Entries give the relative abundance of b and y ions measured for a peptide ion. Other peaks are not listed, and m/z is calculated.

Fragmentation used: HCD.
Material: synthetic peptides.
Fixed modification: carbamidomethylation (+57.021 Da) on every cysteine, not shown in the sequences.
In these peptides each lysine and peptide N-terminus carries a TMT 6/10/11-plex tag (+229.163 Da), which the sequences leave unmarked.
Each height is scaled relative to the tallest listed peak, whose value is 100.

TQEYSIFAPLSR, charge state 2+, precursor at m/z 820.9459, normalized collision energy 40
175.119 82 y1
262.151 17 y2
331.218 48 b1
375.235 3 y3
459.276 35 b2
472.288 53 y4
543.325 28 y5
588.319 69 b3
690.393 25 y6
751.382 43 b4
803.477 13 y7
838.414 100 b5
890.509 24 y8
951.498 56 b6
1053.573 35 y9
1098.567 33 b7
1169.604 17 b8
1182.615 14 y10
1310.674 15 y11

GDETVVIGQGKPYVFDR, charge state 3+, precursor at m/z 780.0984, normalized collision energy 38
175.119 100 y1
287.192 13 b1
402.219 33 b2
437.214 13 y3
531.261 20 b3
605.843 13 y8^2
632.309 40 b4
698.383 20 y10^2
731.377 67 b5
754.925 13 y11^2
771.948 40 b11^2
796.399 40 y6
804.459 7 y12^2
830.446 60 b6
902.006 7 b13^2
943.530 20 b7
969.038 7 y15^2
1000.551 7 b8
1082.588 20 b16^2
1210.678 7 y8
1395.758 7 y10

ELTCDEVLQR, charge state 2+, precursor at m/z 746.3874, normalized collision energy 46
175.119 91 y1
303.178 15 y2
359.213 100 b1
416.262 10 y3
472.297 49 b2
515.330 22 y4
573.345 31 b3
644.373 34 y5
733.375 11 b4
759.400 5 y6
848.402 97 b5
919.430 5 y7
977.445 32 b6
1020.478 2 y8
1076.513 3 b7
1133.562 3 y9

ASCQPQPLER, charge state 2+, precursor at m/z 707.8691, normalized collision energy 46
175.119 100 y1
301.207 36 b1
304.162 9 y2
388.239 31 b2
514.298 31 y4
548.270 63 b3
676.329 89 b4
739.410 27 y6
773.381 6 b5
867.468 3 y7
901.440 15 b6
1027.499 3 y8
1114.531 10 y9